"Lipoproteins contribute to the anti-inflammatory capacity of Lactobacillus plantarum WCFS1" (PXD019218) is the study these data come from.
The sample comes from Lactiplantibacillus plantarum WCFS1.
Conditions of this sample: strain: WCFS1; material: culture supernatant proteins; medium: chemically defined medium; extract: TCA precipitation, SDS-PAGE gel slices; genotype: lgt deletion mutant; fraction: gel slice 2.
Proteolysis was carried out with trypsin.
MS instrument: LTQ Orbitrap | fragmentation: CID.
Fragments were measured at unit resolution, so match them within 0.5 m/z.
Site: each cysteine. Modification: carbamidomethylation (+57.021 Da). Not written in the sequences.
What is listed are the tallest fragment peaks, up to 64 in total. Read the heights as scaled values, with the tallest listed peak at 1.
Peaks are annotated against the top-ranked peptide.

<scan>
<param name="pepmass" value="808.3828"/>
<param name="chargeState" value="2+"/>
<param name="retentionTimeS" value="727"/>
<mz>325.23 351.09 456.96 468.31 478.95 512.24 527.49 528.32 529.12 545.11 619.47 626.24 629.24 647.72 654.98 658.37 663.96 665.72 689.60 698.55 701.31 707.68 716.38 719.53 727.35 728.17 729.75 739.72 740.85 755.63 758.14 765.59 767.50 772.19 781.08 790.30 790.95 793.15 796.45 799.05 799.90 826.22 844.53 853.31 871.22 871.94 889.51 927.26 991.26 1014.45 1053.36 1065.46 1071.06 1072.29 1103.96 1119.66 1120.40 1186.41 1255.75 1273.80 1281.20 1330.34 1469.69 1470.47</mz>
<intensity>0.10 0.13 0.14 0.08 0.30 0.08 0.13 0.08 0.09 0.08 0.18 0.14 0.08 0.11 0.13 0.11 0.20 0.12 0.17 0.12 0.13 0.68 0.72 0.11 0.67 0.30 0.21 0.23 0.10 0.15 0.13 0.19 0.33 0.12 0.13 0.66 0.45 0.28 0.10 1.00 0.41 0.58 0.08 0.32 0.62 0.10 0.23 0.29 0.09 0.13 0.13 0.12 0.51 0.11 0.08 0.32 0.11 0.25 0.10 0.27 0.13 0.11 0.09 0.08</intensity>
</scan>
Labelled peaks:
mz,ion
478.95,y5
626.24,y6 +M[Oxidation]
727.35,y7 +T
826.22,y8 +V
927.26,y9 +T
1014.45,y10 +S
1071.06,y11 +G
1186.41,y12 +D
1330.34,y14 +GS
665.72,y14++
716.38,y15++ +T
545.11,b6
790.30,b9 +GST
889.51,b10 +V
1469.69,b16
1053.36,y11-H2O
325.23,b4-H2O
772.19,b9-H2O
871.22,b10-H2O
799.05,p-H2O++
728.17,y7 iso1
Putative IDs:
#1 ALTGSDGSTVTM[Oxidation]GSTSK	0.99
Modifications: oxidation on M12
Calculated monoisotopic mass: 1614.7407 Da
Explained intensity: 49%
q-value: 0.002
Observed mass: 1614.751 Da